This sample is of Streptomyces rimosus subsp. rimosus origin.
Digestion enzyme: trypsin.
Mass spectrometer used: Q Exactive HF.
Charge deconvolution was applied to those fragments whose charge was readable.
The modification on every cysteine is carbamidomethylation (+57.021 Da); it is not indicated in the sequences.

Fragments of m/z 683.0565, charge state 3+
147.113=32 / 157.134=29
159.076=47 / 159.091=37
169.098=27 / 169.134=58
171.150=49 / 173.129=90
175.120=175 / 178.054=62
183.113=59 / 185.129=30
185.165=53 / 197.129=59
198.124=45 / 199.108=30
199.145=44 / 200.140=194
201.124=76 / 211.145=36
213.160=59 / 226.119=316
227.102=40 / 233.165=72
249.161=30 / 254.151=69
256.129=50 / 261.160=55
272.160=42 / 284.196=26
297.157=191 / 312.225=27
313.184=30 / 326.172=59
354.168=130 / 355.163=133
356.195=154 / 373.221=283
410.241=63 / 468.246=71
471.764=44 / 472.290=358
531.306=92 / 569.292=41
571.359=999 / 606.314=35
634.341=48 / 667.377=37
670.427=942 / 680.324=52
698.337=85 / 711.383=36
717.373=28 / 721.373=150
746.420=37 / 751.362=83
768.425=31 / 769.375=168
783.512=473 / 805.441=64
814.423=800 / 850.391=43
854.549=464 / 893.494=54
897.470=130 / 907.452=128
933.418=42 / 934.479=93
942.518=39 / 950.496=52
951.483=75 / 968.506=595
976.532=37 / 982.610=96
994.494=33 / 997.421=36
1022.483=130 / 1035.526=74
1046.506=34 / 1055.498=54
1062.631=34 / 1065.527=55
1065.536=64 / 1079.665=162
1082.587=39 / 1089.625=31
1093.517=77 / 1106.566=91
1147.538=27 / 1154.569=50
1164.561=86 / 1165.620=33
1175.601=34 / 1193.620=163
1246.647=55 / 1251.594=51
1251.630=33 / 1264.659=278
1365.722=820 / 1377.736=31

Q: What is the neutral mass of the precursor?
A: 2046.148 Da, from (m/z − 1.00728) × 3.

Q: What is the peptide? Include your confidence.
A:
1) AKPEQLTEAPQALVVVPTR [secure]

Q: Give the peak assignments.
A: [(175.120, "y1"), (373.221, "y3"), (472.290, "y4"), (571.359, "y5"), (670.427, "y6"), (783.512, "y7"), (854.549, "y8"), (982.610, "y9"), (1079.665, "y10"), (200.140, "b2"), (667.377, "b6"), (768.425, "b7"), (897.470, "b8"), (968.506, "b9"), (1193.620, "b11"), (1264.659, "b12"), (1377.736, "b13"), (356.195, "y3-NH3"), (1062.631, "y10-NH3"), (183.113, "b2-NH3"), (950.496, "b9-H2O"), (951.483, "b9-NH3"), (1175.601, "b11-H2O"), (1246.647, "b12-H2O"), (1165.620, "a11"), (157.134, "int. AL-CO"), (169.098, "int. AP"), (169.134, "int. VP-CO"), (171.150, "int. VV-CO"), (185.129, "int. AL"), (185.165, "int. LV-CO"), (197.129, "int. VP"), (198.124, "int. PQ-CO"), (199.108, "int. PT"), (199.145, "int. VV"), (213.160, "int. LV"), (226.119, "int. PQ"), (227.102, "int. PE"), (284.196, "int. ALV"), (297.157, "int. APQ"), (355.163, "int. PEQ"), (410.241, "int. PQAL"), (468.246, "int. PEQL"), (569.292, "int. PEQLT"), (698.337, "int. PEQLTE")]

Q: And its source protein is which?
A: RNA helicase (cshA, A0ABY3Z3Z7), residues 41 to 59.

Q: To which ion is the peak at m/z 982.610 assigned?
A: The peak at m/z 982.610 is the ion y9, which here means the last 9 residues (QALVVVPTR), charge 1+.

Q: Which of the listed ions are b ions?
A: b2, b6, b7, b8, b9, b11, b12 and b13.